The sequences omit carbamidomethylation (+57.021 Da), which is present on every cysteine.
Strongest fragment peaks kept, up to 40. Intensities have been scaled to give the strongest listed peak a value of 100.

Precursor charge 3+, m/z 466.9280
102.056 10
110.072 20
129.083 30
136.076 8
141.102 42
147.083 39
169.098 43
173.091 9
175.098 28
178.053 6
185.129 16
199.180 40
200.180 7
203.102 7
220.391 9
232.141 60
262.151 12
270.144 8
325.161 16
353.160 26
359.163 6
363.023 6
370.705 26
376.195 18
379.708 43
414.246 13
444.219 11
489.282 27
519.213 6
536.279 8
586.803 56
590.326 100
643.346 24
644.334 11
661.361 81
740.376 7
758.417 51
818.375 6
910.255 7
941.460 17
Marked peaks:
* 102.056 = Imm-E
* 199.180 = a2
* 232.141 = y2
* 414.246 = y7²⁺
* 444.219 = y4
* 536.279 = y9²⁺
* 586.803 = y10²⁺
* 643.346 = y11²⁺
Proposed peptide: LITEDKVRPDGR
Probability correct: 99%
Mods: none
Formula: C59H103N19O20
Calculated monoisotopic mass: 1397.7627 Da
Error: -0.4 ppm
Bonds covered: 6 of 11
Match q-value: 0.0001
Protein: Polyribonucleotide nucleotidyltransferase (pnp, Q97S28)
Order not shown by the fragments: E4-D5, K6-R8, P9-D10, G11-R12

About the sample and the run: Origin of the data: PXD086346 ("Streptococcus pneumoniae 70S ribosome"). Sample organism: Streptococcus pneumoniae TIGR4. Experimental condition: strain: TIGR4; material: purified 70S ribosome; extract: in-gel trypsin digest, three gel slices. Proteolysis: trypsin. Instrument | Q Exactive HF.